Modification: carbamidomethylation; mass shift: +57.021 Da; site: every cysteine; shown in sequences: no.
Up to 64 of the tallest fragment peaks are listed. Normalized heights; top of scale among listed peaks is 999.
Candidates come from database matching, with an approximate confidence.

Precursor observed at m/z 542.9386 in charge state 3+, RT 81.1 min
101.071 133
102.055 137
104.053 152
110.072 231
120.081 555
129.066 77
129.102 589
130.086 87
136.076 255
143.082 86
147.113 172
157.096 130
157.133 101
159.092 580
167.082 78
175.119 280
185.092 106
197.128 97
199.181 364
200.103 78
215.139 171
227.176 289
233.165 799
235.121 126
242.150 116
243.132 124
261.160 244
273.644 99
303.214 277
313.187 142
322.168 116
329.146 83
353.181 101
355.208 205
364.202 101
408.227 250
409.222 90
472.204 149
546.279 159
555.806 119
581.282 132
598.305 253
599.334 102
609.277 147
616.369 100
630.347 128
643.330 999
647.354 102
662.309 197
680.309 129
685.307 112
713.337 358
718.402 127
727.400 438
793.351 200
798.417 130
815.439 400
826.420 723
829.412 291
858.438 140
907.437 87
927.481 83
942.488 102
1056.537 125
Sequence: PSTADVNIWPHAYR 0.99
Modified residues: none
Elemental formula: C74H107N21O21
Mass error: -0.7 ppm
Bonds covered: 9 of 13
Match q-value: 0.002
Protein match: Glutathione S-transferase omega (DPMN_173257, A0A9D4E335)
Location: 166-179
Stretches of unproven order: P1-S2, T3-D5, A12-Y13
Fragment matches: 110.072 (immonium H), 136.076 (immonium Y), 157.096 (a2), 159.092 (immonium W), 167.082 (b2-18), 175.119 (y1), 185.092 (b2), 273.644 (y4(2+)), 322.168 (y5(2+)), 329.146 (DVN internal), 409.222 (y3), 472.204 (b5), 546.279 (y4), 643.330 (y5), 829.412 (y6), 942.488 (y7), 1056.537 (y8)

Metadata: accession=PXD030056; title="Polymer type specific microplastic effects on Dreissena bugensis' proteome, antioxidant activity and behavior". Organism of origin: Dreissena rostriformis bugensis. Conditions of this sample: material: digestive gland. The digestion used trypsin. The instrument was Q Exactive HF-X.